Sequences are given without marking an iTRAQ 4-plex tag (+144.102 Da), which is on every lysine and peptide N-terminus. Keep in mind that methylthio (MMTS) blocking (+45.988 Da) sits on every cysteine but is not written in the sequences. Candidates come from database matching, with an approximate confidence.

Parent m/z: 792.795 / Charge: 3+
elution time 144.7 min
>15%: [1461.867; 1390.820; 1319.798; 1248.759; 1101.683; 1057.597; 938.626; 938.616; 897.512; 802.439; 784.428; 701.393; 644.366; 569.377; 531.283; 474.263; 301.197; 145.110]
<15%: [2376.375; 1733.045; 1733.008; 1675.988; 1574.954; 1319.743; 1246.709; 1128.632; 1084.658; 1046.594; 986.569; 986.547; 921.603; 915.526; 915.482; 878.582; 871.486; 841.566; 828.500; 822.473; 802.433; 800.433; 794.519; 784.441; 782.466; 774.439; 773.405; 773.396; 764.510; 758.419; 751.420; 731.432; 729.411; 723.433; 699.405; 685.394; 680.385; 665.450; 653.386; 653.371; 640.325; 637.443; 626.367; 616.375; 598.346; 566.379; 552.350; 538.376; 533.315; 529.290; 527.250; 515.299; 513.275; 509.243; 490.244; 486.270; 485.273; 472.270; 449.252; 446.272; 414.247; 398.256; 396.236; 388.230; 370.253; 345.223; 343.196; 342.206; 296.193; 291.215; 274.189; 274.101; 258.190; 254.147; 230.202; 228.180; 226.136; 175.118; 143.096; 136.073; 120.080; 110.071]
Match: LSEGIGTIAAAFYPKPVVVR - 99%
PTMs: only the fixed ones; Calculated monoisotopic mass: 2375.3820 Da; Share of listed intensity explained: 71%; Bonds covered: 17 of 19; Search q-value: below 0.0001; Order not fixed by the main ion series: P16-V18
Peak labels:
mz,ion
120.080,immonium F
136.073,immonium Y
145.110,cleaved tag
175.118,y1
230.202,a1
258.190,b1
274.101,SEG internal
274.189,y2
296.193,PVV internal
343.196,GTIA internal
345.223,b2
370.253,PK internal
446.272,a3
474.263,b3
513.275,b4-18
531.283,b4
533.315,YPK internal
552.350,y5-17
566.379,PKPV internal
569.377,y5
616.375,y9-17^2+
626.367,b5-18
644.366,b5
680.385,FYPK internal
701.393,b6
731.432,y12^2+
764.510,PKPVVV internal
774.439,a7
784.428,b7-18
802.439,b7
841.566,y6
897.512,b8-18
915.526,b8
921.603,y7-17
938.626,y7
986.569,b9
1057.597,b10
1084.658,y8-17
1101.683,y8
1128.632,b11
1248.759,y9
1319.798,y10
1390.820,y11
1461.867,y12
1574.954,y13
1675.988,y14
1733.008,y15
2376.375,precursor

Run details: Material from Acidithiobacillus ferrooxidans ATCC 53993 was analysed. The sample: strain: ATCC 53993; material: cells; itraq mix: control (114), adapted to 100 mM CdSO4 (115), 60 min shock in 75 mM CdSO4 (116). Digestion was done with trypsin. Tandem mass spectra were obtained on TripleTOF 5600.